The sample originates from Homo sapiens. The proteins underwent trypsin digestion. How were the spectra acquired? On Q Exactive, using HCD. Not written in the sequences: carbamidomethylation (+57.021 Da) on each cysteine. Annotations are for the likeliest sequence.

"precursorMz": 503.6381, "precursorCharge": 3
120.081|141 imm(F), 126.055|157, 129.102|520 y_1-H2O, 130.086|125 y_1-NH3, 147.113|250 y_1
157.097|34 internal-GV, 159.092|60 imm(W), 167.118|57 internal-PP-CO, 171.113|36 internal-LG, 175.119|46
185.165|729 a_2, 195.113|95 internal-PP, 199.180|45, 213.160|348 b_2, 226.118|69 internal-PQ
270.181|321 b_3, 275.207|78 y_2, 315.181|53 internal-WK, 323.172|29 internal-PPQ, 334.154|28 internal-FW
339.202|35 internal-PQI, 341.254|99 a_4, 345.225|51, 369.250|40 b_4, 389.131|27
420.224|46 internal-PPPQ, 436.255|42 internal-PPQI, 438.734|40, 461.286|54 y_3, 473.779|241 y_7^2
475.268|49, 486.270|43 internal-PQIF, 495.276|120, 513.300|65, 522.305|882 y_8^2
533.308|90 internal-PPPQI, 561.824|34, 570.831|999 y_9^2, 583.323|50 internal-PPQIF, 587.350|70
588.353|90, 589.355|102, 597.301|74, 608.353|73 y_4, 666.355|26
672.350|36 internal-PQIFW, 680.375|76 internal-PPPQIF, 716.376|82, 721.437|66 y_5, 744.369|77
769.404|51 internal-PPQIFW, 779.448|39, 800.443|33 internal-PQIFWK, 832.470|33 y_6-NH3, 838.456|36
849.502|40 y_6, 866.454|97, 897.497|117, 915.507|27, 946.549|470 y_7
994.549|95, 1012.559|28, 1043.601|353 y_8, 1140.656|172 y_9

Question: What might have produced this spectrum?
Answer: VLGVPPPQIFWKK
Match probability: 99%
Other candidates: -

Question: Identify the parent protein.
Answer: Palladin (PALLD, Q8WX93), residues 1257 to 1269.